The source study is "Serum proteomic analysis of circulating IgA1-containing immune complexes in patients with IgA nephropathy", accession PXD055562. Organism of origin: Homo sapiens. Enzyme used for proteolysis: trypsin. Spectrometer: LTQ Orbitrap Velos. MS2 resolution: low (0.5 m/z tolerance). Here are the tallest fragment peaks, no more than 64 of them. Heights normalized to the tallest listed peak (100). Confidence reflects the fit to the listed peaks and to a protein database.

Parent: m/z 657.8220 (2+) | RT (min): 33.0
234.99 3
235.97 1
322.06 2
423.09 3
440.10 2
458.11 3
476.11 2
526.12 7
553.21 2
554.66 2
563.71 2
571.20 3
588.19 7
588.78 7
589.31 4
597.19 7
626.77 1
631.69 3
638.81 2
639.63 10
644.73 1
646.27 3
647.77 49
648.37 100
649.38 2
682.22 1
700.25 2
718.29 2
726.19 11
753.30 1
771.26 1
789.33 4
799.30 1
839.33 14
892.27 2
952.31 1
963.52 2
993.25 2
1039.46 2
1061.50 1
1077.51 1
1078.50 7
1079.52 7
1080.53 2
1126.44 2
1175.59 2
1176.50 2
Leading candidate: STSSLLEACTFR
Confidence: firm
PTMs: none | Elemental formula: C55H91N15O20S | Monoisotopic mass: 1313.6286 Da | Mass error: +0.7 ppm | Cleavages seen: 6 of 11 | Precursor neutral mass: 1313.629 Da | Termini: one end was not made by the enzyme
Identified fragments: y2 at 322.06, y3 at 423.09, y4 at 526.12, y5 at 597.19, y6 at 726.19, y7 at 839.33, b5 at 476.11, b7 at 718.29, b8 at 789.33, b5-H2O at 458.11, b6-H2O at 571.20, precursor-H2O²⁺ at 648.37